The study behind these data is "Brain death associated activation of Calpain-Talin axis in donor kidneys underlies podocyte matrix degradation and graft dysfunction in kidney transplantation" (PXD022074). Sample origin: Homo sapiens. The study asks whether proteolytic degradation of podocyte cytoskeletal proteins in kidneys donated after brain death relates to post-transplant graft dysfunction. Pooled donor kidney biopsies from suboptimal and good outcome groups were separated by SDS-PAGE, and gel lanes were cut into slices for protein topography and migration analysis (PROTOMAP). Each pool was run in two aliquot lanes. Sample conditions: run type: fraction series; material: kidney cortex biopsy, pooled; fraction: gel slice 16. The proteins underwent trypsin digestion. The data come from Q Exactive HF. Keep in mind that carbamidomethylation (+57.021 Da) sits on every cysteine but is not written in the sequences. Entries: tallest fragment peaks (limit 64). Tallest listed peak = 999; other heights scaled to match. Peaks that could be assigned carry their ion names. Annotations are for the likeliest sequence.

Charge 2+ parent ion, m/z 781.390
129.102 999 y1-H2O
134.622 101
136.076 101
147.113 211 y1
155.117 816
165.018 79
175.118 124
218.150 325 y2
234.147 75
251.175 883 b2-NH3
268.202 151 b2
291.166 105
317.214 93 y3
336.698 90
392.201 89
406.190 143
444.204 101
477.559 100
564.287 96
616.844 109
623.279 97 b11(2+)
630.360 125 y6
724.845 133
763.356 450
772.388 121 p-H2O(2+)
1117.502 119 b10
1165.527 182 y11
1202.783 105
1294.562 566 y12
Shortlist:
* (+26.02)-LKEGDTMMGQQVAK	likely
Neutral mass: 1560.765 Da